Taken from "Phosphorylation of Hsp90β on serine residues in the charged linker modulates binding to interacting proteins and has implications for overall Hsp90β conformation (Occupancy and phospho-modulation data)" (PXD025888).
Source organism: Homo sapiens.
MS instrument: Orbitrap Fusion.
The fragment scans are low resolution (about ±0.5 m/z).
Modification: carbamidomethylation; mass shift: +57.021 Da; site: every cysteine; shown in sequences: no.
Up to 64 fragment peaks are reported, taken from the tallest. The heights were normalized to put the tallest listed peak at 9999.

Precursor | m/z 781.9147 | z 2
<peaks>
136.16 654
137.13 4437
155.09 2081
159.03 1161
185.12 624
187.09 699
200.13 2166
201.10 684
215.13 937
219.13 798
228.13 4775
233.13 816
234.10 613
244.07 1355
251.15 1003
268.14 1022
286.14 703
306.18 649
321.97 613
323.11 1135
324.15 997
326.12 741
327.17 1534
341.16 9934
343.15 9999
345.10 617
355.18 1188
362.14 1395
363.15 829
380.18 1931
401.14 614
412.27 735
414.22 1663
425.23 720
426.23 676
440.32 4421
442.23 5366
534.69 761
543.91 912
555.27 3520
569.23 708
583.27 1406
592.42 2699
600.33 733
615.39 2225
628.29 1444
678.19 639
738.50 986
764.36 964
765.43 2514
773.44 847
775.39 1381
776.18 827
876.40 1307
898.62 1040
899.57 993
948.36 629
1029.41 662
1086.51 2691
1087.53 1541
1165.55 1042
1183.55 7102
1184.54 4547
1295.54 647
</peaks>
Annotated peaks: 155.09 [y1] | 268.14 [y2] | 355.18 [y3] | 615.39 [y5] | 775.39 [y6] | 876.40 [y7] | 1086.51 [y9] | 543.91 [y9++] | 1183.55 [y10] | 592.42 [y10++] | 251.15 [b2] | 380.18 [b3] | 948.36 [b8] | 137.13 [y1-H2O] | 1165.55 [y10-H2O] | 583.27 [y10-H2O++] | 233.13 [b2-H2O] | 362.14 [b3-H2O] | 136.16 [Y immonium] | 1087.53 [y9 M+1] | 1184.54 [y10 M+1]
Potential peptides:
1) K[Label:13C(6)15N(2)]NEPPLTCPYSLK[Label:13C(6)15N(2)] (0.99)
Mass error: +0.2 ppm
Backbone bonds with an ion: 9 of 12
Protein match: Translocation protein SEC63 homolog (SEC63, Q9UGP8)
Position in protein: 288-300
Organism: Homo sapiens